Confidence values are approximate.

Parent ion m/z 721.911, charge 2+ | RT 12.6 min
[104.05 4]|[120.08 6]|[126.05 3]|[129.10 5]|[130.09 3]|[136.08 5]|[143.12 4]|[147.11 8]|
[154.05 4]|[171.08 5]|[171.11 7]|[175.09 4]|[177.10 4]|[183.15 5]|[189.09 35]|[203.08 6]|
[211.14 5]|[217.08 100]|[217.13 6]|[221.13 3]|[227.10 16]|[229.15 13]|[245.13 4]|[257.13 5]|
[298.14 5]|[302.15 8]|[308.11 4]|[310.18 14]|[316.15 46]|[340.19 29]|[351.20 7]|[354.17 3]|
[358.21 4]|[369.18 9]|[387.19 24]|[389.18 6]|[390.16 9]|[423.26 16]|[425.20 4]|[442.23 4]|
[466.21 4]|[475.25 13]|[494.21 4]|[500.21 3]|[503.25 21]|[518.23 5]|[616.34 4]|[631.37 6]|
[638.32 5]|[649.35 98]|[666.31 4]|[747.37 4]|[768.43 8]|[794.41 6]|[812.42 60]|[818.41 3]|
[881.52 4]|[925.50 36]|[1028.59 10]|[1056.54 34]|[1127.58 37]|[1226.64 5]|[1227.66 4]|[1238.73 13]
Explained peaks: 120.08 = imm. F; 129.10 = y(1)-H2O; 130.09 = y(1)-NH3; 147.11 = y(1); 177.10 = a(2); 302.15 = b(3); 768.43 = y(7); 881.52 = y(8); 1028.59 = y(9); 1238.73 = y(11)
Call: GFPLFLHSNLGLK
Confidence in the match: good
PTMs: none
Theoretical neutral mass: 1441.8082 Da
Share of listed intensity explained: 8%
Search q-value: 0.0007
Precursor neutral mass: 1441.807 Da
Stretches of unproven order: G1-F2, H7-L12
Probably co-isolated: SEVAMLYPELYK (2+), giving 217.08 = b(2); 310.18 = y(2); 316.15 = b(3); 387.19 = b(4); 423.26 = y(3); 518.23 = b(5); 649.35 = y(5); 812.42 = y(6); 925.50 = y(7); 1056.54 = y(8); 1127.58 = y(9); 1226.64 = y(10)

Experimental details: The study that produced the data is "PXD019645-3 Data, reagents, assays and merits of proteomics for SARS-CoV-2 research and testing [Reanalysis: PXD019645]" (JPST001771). Recorded for this sample: material: cells. Digestion of the proteins employed trypsin. Instrument = Orbitrap Fusion Lumos.